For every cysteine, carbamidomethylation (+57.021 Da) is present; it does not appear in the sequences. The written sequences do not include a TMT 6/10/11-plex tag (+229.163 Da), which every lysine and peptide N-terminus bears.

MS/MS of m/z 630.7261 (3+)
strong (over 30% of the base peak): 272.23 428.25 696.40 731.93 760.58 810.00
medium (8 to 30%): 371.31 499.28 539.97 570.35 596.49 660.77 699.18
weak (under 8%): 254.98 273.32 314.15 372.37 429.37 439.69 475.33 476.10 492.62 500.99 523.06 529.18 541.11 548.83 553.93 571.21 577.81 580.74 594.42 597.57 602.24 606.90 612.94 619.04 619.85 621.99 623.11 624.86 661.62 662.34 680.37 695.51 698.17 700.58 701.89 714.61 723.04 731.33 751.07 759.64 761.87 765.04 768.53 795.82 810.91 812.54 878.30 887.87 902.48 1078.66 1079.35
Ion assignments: 272.23 y2; 371.31 y3; 428.25 y4; 499.28 y5; 570.35 y6; 699.18 y7; 812.54 y8; 1078.66 b8; 539.97 b8^2+; 596.49 b9^2+; 696.40 b11^2+; 731.93 b12^2+; 760.58 b13^2+; 810.00 b14^2+; 372.37 y3 iso1; 429.37 y4 iso1; 571.21 y6 iso1
Top hit: LLPVILAELEAAGVPR
How sure: 99%
Formula: C85[13C]4H153N20[15N]O23
Calculated monoisotopic mass: 1889.1553 Da
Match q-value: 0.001
Source protein: Nickel-dependent lactate racemase (PAPYR_8454, A0ABQ8UAL0)
Protein positions: 81-96
Organism: Paratrimastix pyriformis
Stretches of unproven order: L1-E8, P15-R16

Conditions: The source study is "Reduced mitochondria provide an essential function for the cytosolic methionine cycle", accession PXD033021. Sample organism: Paratrimastix pyriformis. Sample conditions: material: cells; tmt channels: differential centrifugation subcellular fractions (LOPIT). Proteins were cut into peptides with trypsin. MS instrument: Orbitrap Fusion | fragmentation: CID. The fragment scans are low resolution (about ±0.5 m/z).